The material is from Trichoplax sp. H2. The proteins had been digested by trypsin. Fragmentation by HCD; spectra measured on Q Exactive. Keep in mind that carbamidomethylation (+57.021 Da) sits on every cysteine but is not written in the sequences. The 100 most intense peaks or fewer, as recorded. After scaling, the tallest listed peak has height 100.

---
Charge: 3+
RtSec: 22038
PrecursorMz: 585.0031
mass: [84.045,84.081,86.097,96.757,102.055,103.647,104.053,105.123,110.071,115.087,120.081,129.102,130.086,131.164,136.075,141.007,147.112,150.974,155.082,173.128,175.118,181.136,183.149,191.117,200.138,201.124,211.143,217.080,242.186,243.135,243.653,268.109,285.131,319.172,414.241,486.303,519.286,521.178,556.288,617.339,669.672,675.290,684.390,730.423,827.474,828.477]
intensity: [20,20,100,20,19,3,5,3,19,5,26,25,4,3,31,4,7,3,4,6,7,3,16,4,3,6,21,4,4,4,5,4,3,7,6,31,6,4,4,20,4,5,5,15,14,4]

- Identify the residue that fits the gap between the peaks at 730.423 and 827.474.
  A residue mass of 97.053, that of proline (P), matches the observed gap of 97.051.

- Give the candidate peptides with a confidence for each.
  LKEAELLEPLMPTIR - very high, 99%

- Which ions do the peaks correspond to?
  86.097  L/I immonium
486.303  y4
84.045  E-H2O immonium
84.081  K-NH3 immonium
617.339  y5
102.055  E immonium
730.423  y6
827.474  y7
175.118  y1
414.241  y7++
684.390  b6
104.053  M immonium
243.653  y4++
828.477  y7 iso1
242.186  b2

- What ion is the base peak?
  Assignment for m/z 86.097: L/I immonium, i.e. the immonium ion of leucine or isoleucine.

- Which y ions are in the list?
  y1, y4, y5, y6 and y7.

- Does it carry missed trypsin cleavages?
  1, namely after K2.

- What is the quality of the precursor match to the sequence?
  The error is +1.1 ppm relative to the theoretical m/z of 585.0025.